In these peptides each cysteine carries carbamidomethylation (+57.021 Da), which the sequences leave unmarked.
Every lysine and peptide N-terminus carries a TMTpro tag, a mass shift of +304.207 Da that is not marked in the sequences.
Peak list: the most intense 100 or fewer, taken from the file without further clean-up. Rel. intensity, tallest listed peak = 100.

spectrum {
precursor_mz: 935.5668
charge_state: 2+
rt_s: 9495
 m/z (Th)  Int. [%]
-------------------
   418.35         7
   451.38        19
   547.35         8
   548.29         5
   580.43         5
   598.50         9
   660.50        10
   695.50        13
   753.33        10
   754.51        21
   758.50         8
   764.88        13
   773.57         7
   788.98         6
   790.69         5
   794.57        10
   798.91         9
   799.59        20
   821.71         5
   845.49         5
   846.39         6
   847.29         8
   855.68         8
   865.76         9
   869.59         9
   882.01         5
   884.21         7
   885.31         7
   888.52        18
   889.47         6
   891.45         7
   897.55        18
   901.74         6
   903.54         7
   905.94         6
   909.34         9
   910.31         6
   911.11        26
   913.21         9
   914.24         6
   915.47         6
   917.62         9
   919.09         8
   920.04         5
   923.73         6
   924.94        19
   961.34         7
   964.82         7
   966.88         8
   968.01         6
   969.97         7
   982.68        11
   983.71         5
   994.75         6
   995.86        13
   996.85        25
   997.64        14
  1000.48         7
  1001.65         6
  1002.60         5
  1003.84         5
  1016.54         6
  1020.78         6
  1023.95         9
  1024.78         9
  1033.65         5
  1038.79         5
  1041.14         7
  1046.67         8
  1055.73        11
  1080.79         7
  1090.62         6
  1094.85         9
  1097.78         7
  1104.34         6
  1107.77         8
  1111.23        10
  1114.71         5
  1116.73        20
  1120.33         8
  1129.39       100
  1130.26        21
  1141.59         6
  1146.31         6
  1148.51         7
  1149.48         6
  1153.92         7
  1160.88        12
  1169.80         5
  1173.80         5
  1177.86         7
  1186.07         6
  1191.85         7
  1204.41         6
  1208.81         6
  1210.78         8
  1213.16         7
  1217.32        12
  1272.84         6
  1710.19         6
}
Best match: LLEIDIDGVFK
Chance of being right: 90%
Mods: only the fixed ones
Precursor mass error: +4.4 ppm
Cleavages seen: 9 of 10
Protein match: DNA polymerase alpha catalytic subunit (POLA1, P09884)
Location: 1035-1045
Precursor neutral mass: 1869.119 Da
Order taken from the database: L2-E3
Fragment annotation: [(451.38, "y1"), (598.50, "y2"), (754.51, "y4"), (869.59, "y5"), (982.68, "y6"), (1097.78, "y7"), (1210.78, "y8"), (418.35, "b1"), (660.50, "b3"), (773.57, "b4"), (888.52, "b5"), (1001.65, "b6"), (1116.73, "b7"), (1173.80, "b8"), (1272.84, "b9"), (580.43, "y2-H2O"), (889.47, "b5 isotope")]

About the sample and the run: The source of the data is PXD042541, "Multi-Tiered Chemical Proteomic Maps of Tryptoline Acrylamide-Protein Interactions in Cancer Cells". Sample organism: Homo sapiens. Sample conditions: strain: Ramos; material: cells. The peptides result from digestion with trypsin. Fragmentation used: CID. Fragment masses are of low resolution, good to about 0.5 m/z.